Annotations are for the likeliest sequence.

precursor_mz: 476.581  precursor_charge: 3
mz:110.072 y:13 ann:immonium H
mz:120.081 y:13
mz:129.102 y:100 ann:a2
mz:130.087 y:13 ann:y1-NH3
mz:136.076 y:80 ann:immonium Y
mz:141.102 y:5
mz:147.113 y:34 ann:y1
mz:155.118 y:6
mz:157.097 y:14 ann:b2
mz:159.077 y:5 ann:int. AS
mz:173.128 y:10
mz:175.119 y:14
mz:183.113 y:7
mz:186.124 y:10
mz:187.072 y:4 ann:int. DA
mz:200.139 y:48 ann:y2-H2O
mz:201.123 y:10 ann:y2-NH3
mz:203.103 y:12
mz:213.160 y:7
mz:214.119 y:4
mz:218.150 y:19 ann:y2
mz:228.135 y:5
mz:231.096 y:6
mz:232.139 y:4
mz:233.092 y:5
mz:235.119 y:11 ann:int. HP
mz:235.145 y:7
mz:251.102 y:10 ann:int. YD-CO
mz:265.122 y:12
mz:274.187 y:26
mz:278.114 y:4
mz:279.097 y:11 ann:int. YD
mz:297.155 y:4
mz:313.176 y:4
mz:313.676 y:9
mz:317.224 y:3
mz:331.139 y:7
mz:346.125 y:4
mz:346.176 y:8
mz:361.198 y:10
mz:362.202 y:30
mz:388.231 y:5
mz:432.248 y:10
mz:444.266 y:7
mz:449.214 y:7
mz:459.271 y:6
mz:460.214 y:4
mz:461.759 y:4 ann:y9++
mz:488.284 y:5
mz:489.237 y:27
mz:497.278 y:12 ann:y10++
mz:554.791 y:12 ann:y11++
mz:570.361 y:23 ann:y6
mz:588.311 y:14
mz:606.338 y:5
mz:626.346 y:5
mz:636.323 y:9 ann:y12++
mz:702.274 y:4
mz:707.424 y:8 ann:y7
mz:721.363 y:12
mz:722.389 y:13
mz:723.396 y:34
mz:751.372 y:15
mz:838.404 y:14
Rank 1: GVYDASQHPGVVAK
ID confidence: confident, 99%
Molecular formula: C63H98N18O20
Calculated monoisotopic mass: 1426.7205 Da
Explained intensity: 51%
Backbone bonds with an ion: 8 of 13
Protein: EF-hand domain-containing protein (Esi_0012_0179, D8LDM0)
Position in protein: 373-386
Measured neutral mass: 1426.721 Da
Probably co-isolated: TEDFAAAAR, charge 2, m/z 476.23; its peaks: 175.119 = y1 | 231.096 = b2 | 346.125 = b3 | 388.231 = y4 | 459.271 = y5 | 606.338 = y6 | 721.363 = y7

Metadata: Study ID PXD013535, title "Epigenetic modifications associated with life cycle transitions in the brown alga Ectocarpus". The biological material was derived from Ectocarpus siliculosus. Digestion was done with trypsin. Run on Q Exactive HF-X, fragmented with HCD.